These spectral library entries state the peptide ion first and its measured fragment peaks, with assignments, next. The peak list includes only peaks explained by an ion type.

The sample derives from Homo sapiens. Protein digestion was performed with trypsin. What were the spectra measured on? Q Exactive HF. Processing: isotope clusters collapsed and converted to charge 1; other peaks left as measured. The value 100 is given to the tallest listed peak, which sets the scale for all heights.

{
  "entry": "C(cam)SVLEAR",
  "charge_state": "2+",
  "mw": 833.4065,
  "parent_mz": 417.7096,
  "peakList": {"133.043": [40, "a1"], "158.093": [5, "y1-NH3"], "175.119": [33, "y1"], "220.075": [41, "a2"], "229.129": [6, "y2-NH3"], "230.059": [15, "b2-H2O"], "246.156": [49, "y2"], "248.070": [26, "b2"], "329.128": [27, "b3-H2O"], "347.138": [12, "b3"], "375.198": [32, "y3"], "488.283": [100, "y4"], "587.351": [88, "y5"], "656.373": [6, "y6-H2O"], "674.383": [51, "y6"], "834.409": [6, "precursor"]}
}
ID confidence: confident, 99%

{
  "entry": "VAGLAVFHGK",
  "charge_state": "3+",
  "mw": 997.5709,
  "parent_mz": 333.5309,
  "peakList": {"110.071": [13, "imm(H)"], "120.081": [6, "imm(F)"], "143.118": [100, "a2"], "147.113": [3, "y1"], "171.113": [41, "b2"], "185.128": [8, "int LA"], "195.087": [5, "int HG"], "204.134": [13, "y2"], "242.150": [19, "int AGL"], "257.140": [4, "int FH-CO"], "285.134": [14, "int FH"], "313.186": [4, "int AGLA"], "341.192": [23, "y3"], "384.202": [6, "int VFH"], "455.239": [6, "int AVFH"], "488.262": [34, "y4"], "587.329": [36, "y5"], "658.367": [76, "y6"], "828.471": [6, "y8"]}
}
ID confidence: confident, 99%

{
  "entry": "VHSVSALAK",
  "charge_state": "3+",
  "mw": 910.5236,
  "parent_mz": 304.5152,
  "peakList": {"110.072": [25, "imm(H)"], "129.102": [95, "y1-H2O"], "130.086": [52, "y1-NH3"], "147.113": [100, "y1"], "157.133": [26, "int AL-CO"], "166.121": [12, "y3^2+"], "185.128": [20, "int AL"], "200.139": [17, "y2-H2O"], "201.123": [10, "y2-NH3"], "218.150": [90, "y2"], "225.098": [12, "int HS"], "237.134": [61, "b2"], "240.134": [13, "int VSA-H2O"], "258.145": [15, "int VSA"], "296.171": [15, "a3"], "306.156": [32, "b3-H2O"], "324.166": [34, "b3"], "331.234": [59, "y3"], "402.271": [42, "y4"], "405.224": [26, "b4-H2O"], "423.236": [10, "b4"], "489.303": [14, "y5"], "492.256": [33, "b5-H2O"], "563.293": [13, "b6-H2O"]}
}
ID confidence: confident, 99%